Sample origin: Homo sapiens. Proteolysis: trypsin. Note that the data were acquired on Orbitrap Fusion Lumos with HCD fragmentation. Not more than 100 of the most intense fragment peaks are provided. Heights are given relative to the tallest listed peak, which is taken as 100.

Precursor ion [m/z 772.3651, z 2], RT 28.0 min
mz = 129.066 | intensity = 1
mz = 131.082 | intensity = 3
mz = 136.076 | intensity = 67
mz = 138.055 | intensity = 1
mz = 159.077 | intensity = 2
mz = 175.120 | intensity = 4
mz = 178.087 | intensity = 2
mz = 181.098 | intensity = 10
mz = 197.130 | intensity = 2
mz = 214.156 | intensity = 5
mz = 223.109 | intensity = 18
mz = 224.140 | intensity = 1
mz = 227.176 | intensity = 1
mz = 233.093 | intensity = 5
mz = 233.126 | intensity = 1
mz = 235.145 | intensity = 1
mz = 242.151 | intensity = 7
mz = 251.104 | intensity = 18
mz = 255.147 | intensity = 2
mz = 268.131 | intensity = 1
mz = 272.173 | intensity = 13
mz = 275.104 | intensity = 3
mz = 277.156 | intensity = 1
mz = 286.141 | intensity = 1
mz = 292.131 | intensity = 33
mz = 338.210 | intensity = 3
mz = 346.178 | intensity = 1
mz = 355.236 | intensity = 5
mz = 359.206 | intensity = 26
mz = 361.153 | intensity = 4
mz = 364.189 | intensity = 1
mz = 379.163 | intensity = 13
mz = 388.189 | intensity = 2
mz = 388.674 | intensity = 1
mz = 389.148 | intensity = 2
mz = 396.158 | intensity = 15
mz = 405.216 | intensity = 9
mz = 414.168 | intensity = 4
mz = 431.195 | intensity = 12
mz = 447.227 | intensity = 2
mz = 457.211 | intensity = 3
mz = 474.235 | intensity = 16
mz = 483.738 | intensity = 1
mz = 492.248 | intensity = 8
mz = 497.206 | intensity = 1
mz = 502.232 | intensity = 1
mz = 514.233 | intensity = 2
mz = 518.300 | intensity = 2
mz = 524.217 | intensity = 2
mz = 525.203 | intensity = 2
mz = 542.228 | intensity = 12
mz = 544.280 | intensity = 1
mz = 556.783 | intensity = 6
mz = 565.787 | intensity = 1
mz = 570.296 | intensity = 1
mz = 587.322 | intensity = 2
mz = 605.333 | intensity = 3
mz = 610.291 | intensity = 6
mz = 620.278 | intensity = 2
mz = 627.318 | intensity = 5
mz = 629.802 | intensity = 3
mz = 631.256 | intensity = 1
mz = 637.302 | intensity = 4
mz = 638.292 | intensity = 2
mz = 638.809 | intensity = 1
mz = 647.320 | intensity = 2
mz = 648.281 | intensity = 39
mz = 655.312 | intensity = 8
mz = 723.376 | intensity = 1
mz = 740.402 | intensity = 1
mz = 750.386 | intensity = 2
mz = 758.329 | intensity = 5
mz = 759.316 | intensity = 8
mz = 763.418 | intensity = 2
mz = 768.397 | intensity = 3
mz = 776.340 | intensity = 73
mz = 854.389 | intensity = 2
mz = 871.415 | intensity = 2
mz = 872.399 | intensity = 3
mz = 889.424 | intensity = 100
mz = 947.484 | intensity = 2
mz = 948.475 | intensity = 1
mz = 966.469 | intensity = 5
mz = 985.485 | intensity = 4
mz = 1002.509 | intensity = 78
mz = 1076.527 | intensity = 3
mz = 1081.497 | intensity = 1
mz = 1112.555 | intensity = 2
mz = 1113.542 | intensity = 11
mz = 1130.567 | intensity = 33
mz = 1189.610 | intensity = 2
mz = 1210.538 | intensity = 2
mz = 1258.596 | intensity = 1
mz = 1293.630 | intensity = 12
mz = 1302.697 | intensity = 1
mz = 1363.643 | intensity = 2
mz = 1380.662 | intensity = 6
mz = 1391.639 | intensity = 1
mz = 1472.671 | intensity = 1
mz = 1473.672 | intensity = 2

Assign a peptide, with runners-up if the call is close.
YSYQLLQC[Propionamide]DSPR
Assignment confidence: 90%

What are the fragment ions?
136.08 = immonium Y, 175.12 = y1, 214.16 = internal-QL-28, 223.11 = a2, 227.18 = internal-LL, 233.09 = b2-18, 242.15 = internal-QL, 251.10 = b2, 255.15 = y2-17, 272.17 = y2, 292.13 = internal-YQ, 355.24 = internal-QLL, 359.21 = y3, 361.15 = internal-SYQ-18, 379.16 = internal-SYQ, 388.67 = y6^2, 396.16 = b3-18, 405.22 = internal-YQL, 414.17 = b3, 457.21 = y4-17, 474.24 = y4, 492.25 = internal-SYQL, 514.23 = a4, 518.30 = internal-YQLL, 524.22 = b4-18, 525.20 = b4-17, 542.23 = b4, 556.78 = y9-18^2, 565.79 = y9^2, 627.32 = a5, 631.26 = y5-17, 637.30 = b5-18, 638.81 = y10-17^2, 647.32 = y10^2, 648.28 = y5, 655.31 = b5, 740.40 = a6, 750.39 = b6-18, 758.33 = y6-18, 759.32 = y6-17, 768.40 = b6, 776.34 = y6, 871.42 = y7-18, 872.40 = y7-17, 889.42 = y7, 985.49 = y8-17, 1002.51 = y8, 1112.56 = y9-18, 1113.54 = y9-17, 1130.57 = y9, 1293.63 = y10, 1363.64 = y11-17, 1380.66 = y11

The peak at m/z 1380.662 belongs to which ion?
The ion y11 gives the peak at m/z 1380.662; it corresponds to the last 11 residues (SYQLLQCDSPR), charge 1+.